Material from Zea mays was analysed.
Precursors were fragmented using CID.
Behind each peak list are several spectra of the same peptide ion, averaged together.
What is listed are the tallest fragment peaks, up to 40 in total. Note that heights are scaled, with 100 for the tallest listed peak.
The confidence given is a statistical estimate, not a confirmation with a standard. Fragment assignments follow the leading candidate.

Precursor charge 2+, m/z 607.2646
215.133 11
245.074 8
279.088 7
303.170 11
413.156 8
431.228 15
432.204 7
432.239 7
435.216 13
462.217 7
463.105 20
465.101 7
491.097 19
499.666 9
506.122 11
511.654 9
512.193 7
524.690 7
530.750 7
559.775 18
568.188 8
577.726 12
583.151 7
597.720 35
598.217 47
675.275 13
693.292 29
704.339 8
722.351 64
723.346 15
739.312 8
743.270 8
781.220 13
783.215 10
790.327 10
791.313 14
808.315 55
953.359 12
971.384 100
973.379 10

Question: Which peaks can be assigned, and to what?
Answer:
| m/z | ion |
|---|---|
| 435.216 | y4+ |
| 693.292 | y6+ +EE |
| 808.315 | y7+ +D |
| 971.384 | y8+ +Y |
| 953.359 | b8+ |
| 675.275 | y6-H2O+ |
| 790.327 | y7-H2O+ |
| 791.313 | y7-NH3+ |
| 215.133 | a2+ |

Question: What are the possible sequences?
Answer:
1) EIYDEESSNK [99%]